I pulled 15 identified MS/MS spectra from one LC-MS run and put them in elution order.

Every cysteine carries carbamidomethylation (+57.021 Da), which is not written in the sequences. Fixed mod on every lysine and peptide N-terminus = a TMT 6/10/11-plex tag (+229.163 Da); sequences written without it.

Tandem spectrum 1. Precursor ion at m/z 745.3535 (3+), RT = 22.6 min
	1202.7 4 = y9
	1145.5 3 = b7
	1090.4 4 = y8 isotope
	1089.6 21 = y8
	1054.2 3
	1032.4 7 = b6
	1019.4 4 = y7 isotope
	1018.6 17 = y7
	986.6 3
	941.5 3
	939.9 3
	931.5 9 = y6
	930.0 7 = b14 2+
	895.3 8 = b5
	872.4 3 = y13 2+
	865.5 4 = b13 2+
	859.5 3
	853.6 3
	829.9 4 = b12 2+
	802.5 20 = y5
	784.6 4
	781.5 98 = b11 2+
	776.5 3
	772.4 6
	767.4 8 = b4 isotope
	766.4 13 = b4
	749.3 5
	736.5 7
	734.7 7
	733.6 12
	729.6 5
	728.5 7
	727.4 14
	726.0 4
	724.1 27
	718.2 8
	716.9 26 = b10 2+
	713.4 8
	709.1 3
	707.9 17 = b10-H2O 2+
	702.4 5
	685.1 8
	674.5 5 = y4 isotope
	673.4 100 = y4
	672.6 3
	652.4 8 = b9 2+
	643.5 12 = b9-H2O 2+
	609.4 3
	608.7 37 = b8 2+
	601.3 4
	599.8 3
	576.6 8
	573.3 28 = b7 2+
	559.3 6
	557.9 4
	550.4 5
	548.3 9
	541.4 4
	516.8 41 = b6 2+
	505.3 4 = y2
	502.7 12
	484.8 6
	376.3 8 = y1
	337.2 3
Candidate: NM[+15.9949]CDEHIASEEPAEK (confident, 99%)
Monoisotopic mass: 2233.0397 Da
Bond coverage: 12 of 14
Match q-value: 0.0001
Observed mass: 2233.039 Da

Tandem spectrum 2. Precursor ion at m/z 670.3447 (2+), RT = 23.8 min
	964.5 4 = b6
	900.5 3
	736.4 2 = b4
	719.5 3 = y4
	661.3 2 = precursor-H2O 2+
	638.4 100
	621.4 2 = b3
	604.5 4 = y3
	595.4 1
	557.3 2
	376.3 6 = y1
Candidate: M[+15.9949]EDDIDK (probable, 90%)
Monoisotopic mass: 1338.6743 Da
Bond coverage: 3 of 6
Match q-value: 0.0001
Observed mass: 1338.675 Da

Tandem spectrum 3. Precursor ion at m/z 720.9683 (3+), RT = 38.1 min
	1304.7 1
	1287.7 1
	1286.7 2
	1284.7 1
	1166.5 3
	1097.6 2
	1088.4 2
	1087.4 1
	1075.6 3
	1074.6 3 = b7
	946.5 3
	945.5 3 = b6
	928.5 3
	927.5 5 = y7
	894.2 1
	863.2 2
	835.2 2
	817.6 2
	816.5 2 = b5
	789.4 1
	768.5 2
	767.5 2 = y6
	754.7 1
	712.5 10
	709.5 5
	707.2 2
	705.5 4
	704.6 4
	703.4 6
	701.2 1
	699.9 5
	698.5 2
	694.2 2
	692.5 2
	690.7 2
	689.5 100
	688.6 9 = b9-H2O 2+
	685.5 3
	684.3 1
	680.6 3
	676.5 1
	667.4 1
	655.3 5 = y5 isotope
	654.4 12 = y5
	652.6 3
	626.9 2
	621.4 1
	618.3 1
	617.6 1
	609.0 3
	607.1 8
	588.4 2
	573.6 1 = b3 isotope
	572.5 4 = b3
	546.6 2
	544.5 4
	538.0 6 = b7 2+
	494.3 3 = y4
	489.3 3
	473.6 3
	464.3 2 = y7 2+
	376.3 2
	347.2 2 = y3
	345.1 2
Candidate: QLTDEEECCICM[+15.9949]DGR (probable, 90%)
Monoisotopic mass: 2159.8795 Da
Bond coverage: 9 of 14
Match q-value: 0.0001
Observed mass: 2159.883 Da

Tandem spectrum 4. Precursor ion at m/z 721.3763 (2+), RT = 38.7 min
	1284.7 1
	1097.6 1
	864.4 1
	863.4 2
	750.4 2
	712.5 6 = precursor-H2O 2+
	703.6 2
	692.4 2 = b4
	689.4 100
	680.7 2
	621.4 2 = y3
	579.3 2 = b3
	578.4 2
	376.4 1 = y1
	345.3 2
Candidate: DSM[+15.9949]IENMK (probable, 90%)
Monoisotopic mass: 1440.7358 Da
Bond coverage: 4 of 7
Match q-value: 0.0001
Observed mass: 1440.738 Da

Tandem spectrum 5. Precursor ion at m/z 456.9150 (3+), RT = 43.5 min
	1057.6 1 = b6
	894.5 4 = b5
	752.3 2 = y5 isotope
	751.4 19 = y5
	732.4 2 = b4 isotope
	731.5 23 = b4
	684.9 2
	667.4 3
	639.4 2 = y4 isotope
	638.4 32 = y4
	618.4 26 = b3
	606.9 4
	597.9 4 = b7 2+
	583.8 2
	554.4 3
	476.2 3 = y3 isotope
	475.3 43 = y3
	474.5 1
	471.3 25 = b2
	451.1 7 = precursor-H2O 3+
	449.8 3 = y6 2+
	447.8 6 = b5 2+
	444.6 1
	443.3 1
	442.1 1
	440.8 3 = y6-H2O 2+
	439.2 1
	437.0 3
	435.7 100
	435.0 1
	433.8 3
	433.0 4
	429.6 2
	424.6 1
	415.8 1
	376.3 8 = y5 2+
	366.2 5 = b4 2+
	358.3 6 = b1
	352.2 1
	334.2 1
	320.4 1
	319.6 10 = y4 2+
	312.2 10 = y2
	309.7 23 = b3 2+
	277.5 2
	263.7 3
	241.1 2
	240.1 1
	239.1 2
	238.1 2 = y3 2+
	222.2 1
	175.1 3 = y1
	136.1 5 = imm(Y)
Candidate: QLM[+15.9949]LYYHR (confident, 99%)
Monoisotopic mass: 1367.7223 Da
Bond coverage: 7 of 7
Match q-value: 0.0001
Observed mass: 1367.723 Da

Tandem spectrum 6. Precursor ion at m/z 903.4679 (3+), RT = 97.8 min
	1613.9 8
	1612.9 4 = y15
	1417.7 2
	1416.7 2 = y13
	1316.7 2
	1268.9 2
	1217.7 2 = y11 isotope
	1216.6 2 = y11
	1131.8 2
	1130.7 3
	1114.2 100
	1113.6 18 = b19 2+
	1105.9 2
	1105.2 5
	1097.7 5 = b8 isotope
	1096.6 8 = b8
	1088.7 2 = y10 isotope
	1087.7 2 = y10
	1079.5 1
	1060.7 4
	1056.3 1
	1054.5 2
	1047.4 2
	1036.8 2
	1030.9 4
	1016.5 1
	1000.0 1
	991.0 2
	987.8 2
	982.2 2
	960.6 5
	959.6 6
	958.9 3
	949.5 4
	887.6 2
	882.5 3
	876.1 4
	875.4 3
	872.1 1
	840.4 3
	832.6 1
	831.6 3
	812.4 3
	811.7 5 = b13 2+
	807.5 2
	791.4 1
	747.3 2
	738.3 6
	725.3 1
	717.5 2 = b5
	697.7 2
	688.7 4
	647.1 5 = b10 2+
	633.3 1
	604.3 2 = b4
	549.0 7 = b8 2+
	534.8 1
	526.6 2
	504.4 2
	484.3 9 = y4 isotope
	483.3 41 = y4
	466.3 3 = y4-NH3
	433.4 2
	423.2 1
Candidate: GSTEINQHPVTVEGAFTLDPPNR (confident, 99%)
Monoisotopic mass: 2707.3768 Da
Bond coverage: 7 of 22
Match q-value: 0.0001
Observed mass: 2707.382 Da

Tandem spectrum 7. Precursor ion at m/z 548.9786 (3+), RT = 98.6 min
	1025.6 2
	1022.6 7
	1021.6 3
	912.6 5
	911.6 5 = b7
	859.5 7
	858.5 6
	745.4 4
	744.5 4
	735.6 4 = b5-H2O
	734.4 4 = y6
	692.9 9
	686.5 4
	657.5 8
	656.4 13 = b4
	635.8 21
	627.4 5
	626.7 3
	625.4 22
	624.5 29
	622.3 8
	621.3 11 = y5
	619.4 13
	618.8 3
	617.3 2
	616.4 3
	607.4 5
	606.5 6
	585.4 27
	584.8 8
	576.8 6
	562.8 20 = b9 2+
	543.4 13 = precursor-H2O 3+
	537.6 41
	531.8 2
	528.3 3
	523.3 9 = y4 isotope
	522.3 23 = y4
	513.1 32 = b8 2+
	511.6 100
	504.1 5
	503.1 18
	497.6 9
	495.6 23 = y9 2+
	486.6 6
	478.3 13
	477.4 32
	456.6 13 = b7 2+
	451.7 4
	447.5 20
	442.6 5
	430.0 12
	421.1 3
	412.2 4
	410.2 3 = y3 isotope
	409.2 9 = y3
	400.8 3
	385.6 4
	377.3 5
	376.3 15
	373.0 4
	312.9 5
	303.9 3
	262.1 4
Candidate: EPVTPSALVLM[+15.9949]SR (confident, 99%)
Monoisotopic mass: 1643.9119 Da
Bond coverage: 5 of 12
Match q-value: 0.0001
Observed mass: 1643.914 Da

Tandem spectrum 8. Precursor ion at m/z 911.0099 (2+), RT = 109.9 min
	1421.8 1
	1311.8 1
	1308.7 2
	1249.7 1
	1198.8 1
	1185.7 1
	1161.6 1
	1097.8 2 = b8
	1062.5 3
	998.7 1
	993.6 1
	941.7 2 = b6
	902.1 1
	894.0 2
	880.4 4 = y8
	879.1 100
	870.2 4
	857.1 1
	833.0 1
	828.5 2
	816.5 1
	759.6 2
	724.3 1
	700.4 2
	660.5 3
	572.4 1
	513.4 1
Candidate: TQLQQLGVTLSM[+15.9949]TR (probable, 90%)
Monoisotopic mass: 1820.0029 Da
Bond coverage: 2 of 13
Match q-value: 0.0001
Observed mass: 1820.005 Da

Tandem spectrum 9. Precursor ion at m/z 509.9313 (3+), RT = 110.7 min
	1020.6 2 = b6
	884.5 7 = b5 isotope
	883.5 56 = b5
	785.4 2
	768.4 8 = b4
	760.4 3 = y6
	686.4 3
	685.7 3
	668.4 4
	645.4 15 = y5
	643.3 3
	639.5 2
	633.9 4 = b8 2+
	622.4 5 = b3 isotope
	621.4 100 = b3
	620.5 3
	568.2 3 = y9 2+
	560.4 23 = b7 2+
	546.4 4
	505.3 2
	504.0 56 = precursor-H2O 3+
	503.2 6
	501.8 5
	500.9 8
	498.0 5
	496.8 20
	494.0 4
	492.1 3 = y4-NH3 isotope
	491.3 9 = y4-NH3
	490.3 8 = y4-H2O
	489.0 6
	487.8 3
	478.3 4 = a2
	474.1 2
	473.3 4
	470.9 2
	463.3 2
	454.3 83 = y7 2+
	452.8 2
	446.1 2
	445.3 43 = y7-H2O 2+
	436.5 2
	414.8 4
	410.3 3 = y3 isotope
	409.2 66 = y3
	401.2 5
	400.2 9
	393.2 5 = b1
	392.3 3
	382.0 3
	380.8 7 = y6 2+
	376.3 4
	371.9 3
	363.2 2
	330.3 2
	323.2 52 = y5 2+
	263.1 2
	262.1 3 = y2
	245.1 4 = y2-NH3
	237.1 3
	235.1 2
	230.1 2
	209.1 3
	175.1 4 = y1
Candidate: YIDFDHVFSR (confident, 99%)
Monoisotopic mass: 1526.7721 Da
Bond coverage: 8 of 9
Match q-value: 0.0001
Observed mass: 1526.772 Da

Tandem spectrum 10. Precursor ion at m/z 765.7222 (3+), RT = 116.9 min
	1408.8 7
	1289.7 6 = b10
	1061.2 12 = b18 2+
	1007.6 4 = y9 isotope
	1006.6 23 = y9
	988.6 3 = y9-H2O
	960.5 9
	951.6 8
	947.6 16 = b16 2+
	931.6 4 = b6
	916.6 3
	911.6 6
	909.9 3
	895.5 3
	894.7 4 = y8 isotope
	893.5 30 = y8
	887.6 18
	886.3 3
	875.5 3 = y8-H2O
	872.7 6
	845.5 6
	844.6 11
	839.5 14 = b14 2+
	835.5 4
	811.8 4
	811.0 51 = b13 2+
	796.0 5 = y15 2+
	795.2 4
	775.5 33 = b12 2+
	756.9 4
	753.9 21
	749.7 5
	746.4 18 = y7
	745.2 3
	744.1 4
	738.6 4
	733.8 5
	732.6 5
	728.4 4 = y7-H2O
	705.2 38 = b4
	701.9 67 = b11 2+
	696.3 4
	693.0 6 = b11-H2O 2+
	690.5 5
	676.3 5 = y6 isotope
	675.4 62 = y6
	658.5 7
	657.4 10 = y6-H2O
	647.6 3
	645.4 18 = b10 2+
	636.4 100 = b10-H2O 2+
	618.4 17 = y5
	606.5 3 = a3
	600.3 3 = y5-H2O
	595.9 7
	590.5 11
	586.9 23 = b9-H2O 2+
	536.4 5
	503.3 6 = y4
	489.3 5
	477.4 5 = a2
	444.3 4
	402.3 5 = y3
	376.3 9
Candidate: M[+15.9949]QEAPESATVIFAGDTNLR (confident, 99%)
Monoisotopic mass: 2294.1416 Da
Bond coverage: 10 of 18
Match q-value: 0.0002
Observed mass: 2294.145 Da

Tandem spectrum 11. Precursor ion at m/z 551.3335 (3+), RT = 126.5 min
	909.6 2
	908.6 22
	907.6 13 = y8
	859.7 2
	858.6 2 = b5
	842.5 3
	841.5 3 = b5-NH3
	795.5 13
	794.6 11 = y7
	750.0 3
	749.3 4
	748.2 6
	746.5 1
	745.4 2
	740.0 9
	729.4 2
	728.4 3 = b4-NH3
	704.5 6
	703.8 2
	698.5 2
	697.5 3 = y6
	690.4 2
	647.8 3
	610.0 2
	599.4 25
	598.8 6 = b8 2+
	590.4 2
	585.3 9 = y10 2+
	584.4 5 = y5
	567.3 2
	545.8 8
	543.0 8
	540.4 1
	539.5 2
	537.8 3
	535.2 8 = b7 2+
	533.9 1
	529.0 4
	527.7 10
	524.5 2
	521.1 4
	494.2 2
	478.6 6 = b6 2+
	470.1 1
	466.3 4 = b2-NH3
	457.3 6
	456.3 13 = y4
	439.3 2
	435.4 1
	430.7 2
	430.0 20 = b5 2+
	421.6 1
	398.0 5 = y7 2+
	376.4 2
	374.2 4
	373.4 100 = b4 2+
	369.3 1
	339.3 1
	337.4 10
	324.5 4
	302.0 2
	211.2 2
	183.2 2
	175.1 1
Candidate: RPFDLPLQPLAR (confident, 99%)
Monoisotopic mass: 1650.9773 Da
Bond coverage: 6 of 11
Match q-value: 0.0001
Observed mass: 1650.979 Da

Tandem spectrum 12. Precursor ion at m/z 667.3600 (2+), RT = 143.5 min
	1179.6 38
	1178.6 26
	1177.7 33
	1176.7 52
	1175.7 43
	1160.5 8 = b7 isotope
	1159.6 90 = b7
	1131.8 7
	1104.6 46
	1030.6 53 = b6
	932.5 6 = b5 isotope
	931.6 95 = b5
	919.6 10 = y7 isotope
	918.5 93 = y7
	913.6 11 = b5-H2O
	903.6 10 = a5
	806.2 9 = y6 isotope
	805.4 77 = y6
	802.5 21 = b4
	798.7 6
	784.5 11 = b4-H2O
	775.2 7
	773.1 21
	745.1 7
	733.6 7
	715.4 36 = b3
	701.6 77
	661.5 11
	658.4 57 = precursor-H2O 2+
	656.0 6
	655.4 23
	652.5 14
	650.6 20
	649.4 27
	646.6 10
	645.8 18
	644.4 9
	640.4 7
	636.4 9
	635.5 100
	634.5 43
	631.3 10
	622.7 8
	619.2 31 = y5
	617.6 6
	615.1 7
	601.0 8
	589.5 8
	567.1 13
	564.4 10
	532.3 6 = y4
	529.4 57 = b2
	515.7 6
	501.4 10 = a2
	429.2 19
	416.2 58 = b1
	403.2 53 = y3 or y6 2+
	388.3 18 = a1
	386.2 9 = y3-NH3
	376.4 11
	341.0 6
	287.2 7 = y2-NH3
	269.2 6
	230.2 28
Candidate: WLWSEVER (confident, 99%)
Monoisotopic mass: 1332.7029 Da
Bond coverage: 7 of 7
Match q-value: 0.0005
Observed mass: 1332.705 Da

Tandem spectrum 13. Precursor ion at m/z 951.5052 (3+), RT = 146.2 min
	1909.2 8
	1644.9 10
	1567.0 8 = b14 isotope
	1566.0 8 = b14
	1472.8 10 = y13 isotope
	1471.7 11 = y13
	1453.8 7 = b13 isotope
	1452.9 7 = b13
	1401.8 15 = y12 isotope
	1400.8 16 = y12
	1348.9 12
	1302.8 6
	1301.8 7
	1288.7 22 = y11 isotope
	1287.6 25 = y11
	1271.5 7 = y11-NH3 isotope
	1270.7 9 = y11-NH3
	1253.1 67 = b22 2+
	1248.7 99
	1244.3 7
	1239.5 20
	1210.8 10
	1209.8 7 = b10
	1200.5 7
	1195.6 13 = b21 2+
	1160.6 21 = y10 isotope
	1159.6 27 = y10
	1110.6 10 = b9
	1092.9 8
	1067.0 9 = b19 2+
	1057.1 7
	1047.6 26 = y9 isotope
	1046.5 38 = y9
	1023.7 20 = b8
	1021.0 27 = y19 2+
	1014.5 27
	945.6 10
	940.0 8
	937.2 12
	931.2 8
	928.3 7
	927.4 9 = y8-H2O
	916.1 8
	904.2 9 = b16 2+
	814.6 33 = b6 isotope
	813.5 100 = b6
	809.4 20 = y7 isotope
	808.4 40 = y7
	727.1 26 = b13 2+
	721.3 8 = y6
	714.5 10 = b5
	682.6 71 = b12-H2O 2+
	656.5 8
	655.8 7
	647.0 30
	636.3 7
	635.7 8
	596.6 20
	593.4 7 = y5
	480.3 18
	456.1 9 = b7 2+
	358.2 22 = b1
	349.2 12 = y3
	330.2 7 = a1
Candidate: QPTGTVPLSVTAALQLTHSQEDSSR (confident, 99%)
Monoisotopic mass: 2851.4879 Da
Bond coverage: 17 of 24
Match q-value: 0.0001
Observed mass: 2851.494 Da

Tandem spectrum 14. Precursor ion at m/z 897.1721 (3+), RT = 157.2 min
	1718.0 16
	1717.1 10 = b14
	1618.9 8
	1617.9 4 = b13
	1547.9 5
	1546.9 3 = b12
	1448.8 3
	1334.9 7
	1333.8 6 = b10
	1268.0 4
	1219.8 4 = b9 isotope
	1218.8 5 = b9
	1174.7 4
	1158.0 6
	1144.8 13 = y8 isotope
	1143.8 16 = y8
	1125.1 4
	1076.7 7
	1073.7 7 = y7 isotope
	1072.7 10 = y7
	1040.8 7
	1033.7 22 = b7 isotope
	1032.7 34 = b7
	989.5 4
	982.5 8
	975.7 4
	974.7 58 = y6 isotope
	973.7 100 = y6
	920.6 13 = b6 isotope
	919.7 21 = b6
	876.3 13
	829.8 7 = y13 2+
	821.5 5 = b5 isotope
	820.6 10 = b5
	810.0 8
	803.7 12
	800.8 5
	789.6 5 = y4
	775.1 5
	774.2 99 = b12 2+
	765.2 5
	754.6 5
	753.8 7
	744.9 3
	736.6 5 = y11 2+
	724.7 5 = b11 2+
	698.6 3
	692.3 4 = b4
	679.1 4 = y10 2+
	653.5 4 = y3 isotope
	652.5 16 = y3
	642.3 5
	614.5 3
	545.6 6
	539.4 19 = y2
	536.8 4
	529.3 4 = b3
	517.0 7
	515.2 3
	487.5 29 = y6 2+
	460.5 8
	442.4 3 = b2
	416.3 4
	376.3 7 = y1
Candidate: IVSYQVIGEDNVAVPSHLYK (confident, 99%)
Monoisotopic mass: 2688.4892 Da
Bond coverage: 16 of 19
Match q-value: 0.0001
Observed mass: 2688.494 Da

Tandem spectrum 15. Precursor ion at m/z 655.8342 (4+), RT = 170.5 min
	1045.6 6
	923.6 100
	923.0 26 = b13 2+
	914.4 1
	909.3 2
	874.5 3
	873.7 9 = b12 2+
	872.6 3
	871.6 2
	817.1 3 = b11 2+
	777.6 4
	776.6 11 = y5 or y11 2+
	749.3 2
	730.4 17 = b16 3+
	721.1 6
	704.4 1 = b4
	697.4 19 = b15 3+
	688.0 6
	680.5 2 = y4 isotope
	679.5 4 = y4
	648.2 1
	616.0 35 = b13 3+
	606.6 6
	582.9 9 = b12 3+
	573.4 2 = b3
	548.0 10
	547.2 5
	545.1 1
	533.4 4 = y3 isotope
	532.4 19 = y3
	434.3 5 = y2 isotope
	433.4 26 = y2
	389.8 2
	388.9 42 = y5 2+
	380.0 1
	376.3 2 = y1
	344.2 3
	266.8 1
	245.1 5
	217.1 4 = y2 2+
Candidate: DIDMFSMCEHHLVPFVGK (confident, 99%)
Monoisotopic mass: 2619.3054 Da
Bond coverage: 9 of 17
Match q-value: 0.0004
Observed mass: 2619.308 Da

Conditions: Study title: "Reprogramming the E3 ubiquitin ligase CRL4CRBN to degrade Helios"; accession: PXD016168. Taxon: Homo sapiens. Sample conditions: run type: fraction series; strain: Jurkat; material: cells; health: T-cell acute lymphoblastic leukemia cell line; time: 4 hours; tmt channels: vehicle (DMSO) x3, ALV1 1 µM, ALV2 1 µM; fraction: 11. Protease: trypsin. Instrument: Orbitrap Fusion Lumos (fragmentation by CID). Fragment tolerance: 0.5 m/z.